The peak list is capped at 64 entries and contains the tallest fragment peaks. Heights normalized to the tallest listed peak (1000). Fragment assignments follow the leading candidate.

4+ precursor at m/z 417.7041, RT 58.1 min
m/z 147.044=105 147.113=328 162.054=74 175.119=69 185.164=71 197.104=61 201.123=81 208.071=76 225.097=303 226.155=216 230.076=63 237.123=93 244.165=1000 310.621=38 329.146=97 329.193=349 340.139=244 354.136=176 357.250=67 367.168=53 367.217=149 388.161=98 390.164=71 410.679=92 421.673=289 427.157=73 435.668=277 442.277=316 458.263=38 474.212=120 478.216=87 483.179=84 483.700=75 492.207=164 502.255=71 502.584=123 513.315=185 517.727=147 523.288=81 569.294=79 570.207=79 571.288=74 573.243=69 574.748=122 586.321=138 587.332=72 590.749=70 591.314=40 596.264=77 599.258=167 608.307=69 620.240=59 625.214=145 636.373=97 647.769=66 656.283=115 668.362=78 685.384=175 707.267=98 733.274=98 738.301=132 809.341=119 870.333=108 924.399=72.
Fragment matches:
244.165 → y2
147.113 → y1
435.668 → b7(2+)
226.155 → y2-H2O
685.384 → y6
599.258 → b10(2+)
492.207 → b8(2+)
586.321 → y5
656.283 → b11(2+)
870.333 → b7
388.161 → b3
733.274 → b6
329.146 → int VDN
483.179 → int HNAC[Carbamidomethyl]
569.294 → y5-NH3
668.362 → y6-NH3
483.700 → b8-NH3(2+)
427.157 → b7-NH3(2+)
502.255 → y13(3+)
590.749 → b10-NH3(2+)
573.243 → b5
357.250 → y3
647.769 → b11-NH3(2+)
Top candidate: YSHNAC[Carbamidomethyl]HLVDNLPK
Certainty: 99%
Modified residues: carbamidomethylation on C6
Explained intensity: 44%
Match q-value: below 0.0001
Order not fixed by the main ion series: S2-H3, N4-A5

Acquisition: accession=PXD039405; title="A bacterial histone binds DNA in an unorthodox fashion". Sample conditions: organism: Bdellovibrio bacteriovorus; material: cells; extract: whole cell extract; method: Q Exactive, HCD, 120 min gradient. Protease used: trypsin. Fragment ions were generated by HCD.